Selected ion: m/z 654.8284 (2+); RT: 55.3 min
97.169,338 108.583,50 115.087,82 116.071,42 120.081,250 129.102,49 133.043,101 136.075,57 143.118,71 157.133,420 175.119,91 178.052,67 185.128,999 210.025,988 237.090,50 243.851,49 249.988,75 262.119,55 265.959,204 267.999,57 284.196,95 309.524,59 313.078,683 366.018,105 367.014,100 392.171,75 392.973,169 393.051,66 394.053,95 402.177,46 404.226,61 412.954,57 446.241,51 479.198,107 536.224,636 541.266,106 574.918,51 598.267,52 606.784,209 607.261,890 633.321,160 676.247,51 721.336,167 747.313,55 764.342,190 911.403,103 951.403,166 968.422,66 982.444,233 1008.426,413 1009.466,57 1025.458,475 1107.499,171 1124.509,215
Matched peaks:
- y1, 175.12
- y3, 392.17
- y4, 479.20
- y5, 536.22
- y6, 607.26
- y7, 764.34
- y8, 911.40
- y9, 968.42
- y10, 1025.46
- y11, 1124.51
- b2, 185.13
- b3, 284.20
- y7-17, 747.31
- y9-17, 951.40
- y10-17, 1008.43
- y11-17, 1107.50
- a2, 157.13
- internal-GGF, 262.12
- immonium F, 120.08
- immonium C(cam), 133.04
Best candidate: IAVGGFR[Deamidated]AGSC[Carbamidomethyl]GR
Probability: 90%
Modified residues: citrullination on R7 and carbamidomethylation on C11; Formula: C54H89N19O17S; Calculated monoisotopic mass: 1307.6405 Da; Bonds covered: 10 of 12; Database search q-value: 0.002; Species: Homo sapiens

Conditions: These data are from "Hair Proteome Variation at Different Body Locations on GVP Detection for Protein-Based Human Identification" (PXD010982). Sample source (organism): Homo sapiens. Recorded for this sample: material: hair. The sample was digested using trypsin. The peptide ions were fragmented by HCD; the mass spectrometer was Q Exactive.